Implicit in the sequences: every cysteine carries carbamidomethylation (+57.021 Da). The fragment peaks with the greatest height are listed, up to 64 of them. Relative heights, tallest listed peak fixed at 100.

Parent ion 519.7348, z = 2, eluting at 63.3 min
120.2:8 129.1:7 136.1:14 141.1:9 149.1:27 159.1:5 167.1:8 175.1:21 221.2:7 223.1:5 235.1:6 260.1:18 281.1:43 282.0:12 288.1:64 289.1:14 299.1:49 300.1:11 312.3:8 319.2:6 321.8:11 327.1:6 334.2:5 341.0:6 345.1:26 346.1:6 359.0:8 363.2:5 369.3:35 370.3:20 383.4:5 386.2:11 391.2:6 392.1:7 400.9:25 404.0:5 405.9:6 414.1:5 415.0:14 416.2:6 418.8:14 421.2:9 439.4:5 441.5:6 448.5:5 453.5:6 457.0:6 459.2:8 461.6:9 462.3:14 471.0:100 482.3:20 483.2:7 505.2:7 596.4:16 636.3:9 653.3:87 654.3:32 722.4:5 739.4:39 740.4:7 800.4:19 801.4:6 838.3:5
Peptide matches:
#1 S[+79.9663]AFGNIGHR	99%
Precursor error: +10.2 ppm | Intensity explained: 54% | Bond coverage: 7 of 8 | Taxon: Saccharomyces cerevisiae | Precursor neutral mass: 1037.455 Da | Order taken from the database: S1-A2
Peak identities: 175.1 y1 +R | 312.3 y2 +H | 369.3 y3 +G | 482.3 y4 +I | 596.4 y5 +N | 299.1 y5++ | 653.3 y6 +G | 800.4 y7 +F | 400.9 y7++ | 386.2 b3 +S[+79.9663]AF | 636.3 y6-NH3 | 141.1 b2-H3PO4 | 221.2 b2-H2O | 288.1 b3-H3PO4 | 459.2 b5-H3PO4 | 471.0 precursor-H3PO4++ | 120.2 immonium F | 483.2 y4 iso1 | 654.3 y6 iso1 | 801.4 y7 iso1

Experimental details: Sample source (organism): Saccharomyces cerevisiae. Proteins reduced/alkylated (TCEP, iodoacetamide), digested with LysC then trypsin, C18 desalted, phosphopeptides enriched with Ti(IV)-IMAC (flow-through kept for total protein); label-free LC-MS/MS on Orbitrap Fusion Lumos. The proteins were cleaved with trypsin. The spectra were recorded on Orbitrap Fusion Lumos. Fragment tolerance: 0.5 m/z.